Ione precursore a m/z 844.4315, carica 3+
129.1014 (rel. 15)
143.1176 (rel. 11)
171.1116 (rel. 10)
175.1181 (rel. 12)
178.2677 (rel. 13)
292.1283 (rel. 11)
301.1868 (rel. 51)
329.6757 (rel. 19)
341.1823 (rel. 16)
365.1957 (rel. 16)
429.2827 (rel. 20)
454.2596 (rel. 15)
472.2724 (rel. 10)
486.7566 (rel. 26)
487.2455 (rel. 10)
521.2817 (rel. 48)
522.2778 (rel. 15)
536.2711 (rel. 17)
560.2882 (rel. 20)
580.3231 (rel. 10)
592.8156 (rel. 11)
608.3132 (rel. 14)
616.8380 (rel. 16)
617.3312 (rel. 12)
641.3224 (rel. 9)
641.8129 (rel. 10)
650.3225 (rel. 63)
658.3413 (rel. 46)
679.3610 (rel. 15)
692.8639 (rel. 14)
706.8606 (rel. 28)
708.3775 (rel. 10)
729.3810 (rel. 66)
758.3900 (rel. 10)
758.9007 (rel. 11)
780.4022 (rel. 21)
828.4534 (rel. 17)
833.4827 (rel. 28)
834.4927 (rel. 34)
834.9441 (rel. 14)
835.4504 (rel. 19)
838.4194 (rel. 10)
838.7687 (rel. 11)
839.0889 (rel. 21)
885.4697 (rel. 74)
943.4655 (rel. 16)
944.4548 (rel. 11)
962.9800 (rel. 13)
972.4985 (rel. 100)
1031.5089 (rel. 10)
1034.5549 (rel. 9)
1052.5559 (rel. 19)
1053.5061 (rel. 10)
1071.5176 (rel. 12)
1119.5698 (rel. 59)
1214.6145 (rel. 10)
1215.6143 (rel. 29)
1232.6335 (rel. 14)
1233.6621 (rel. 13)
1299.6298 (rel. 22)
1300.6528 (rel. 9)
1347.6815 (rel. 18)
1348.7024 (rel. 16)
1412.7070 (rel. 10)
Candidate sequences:
1. LKDNHATYQLDLFSGVAHGFAAR | almost certain
PTMs: none; Molecular formula: C114H171N33O33; Calculated monoisotopic mass: 2530.2717 Da; Mass error: +0.4 ppm; Matched intensity: 67%; Precursor neutral mass: 2530.273 Da; Residues the ladder does not order: L1-H5, G19-A22
Peak labels:
129.1014 (rel. 15) unassigned
143.1176 (rel. 11) internal-VA-28
171.1116 (rel. 10) internal-VA
175.1181 (rel. 12) y1
178.2677 (rel. 13) unassigned
292.1283 (rel. 11) internal-YQ
301.1868 (rel. 51) unassigned
329.6757 (rel. 19) y6(2+)
341.1823 (rel. 16) unassigned
365.1957 (rel. 16) y7(2+)
429.2827 (rel. 20) unassigned
454.2596 (rel. 15) unassigned
472.2724 (rel. 10) unassigned
486.7566 (rel. 26) y10(2+)
487.2455 (rel. 10) unassigned
521.2817 (rel. 48) y5
522.2778 (rel. 15) unassigned
536.2711 (rel. 17) b9(2+)
560.2882 (rel. 20) y11(2+)
580.3231 (rel. 10) a5
592.8156 (rel. 11) b10(2+)
608.3132 (rel. 14) b5
616.8380 (rel. 16) y12(2+)
617.3312 (rel. 12) unassigned
641.3224 (rel. 9) y6-17
641.8129 (rel. 10) b11-17(2+)
650.3225 (rel. 63) b11(2+)
658.3413 (rel. 46) y6
679.3610 (rel. 15) b6
692.8639 (rel. 14) unassigned
706.8606 (rel. 28) b12(2+)
708.3775 (rel. 10) unassigned
729.3810 (rel. 66) y7
758.3900 (rel. 10) unassigned
758.9007 (rel. 11) unassigned
780.4022 (rel. 21) b7
828.4534 (rel. 17) y8
833.4827 (rel. 28) unassigned
834.4927 (rel. 34) unassigned
834.9441 (rel. 14) unassigned
835.4504 (rel. 19) unassigned
838.4194 (rel. 10) precursor-18(3+)
838.7687 (rel. 11) precursor-17(3+)
839.0889 (rel. 21) unassigned
885.4697 (rel. 74) y9
943.4655 (rel. 16) b8
944.4548 (rel. 11) unassigned
962.9800 (rel. 13) unassigned
972.4985 (rel. 100) y10
1031.5089 (rel. 10) unassigned
1034.5549 (rel. 9) unassigned
1052.5559 (rel. 19) unassigned
1053.5061 (rel. 10) b9-18
1071.5176 (rel. 12) b9
1119.5698 (rel. 59) y11
1214.6145 (rel. 10) unassigned
1215.6143 (rel. 29) y12-17
1232.6335 (rel. 14) y12
1233.6621 (rel. 13) unassigned
1299.6298 (rel. 22) b11
1300.6528 (rel. 9) unassigned
1347.6815 (rel. 18) y13
1348.7024 (rel. 16) unassigned
1412.7070 (rel. 10) b12

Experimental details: Recorded for this sample: organism: Saccharomyces cerevisiae. The enzyme used for digestion was trypsin. Ions fragmented via HCD.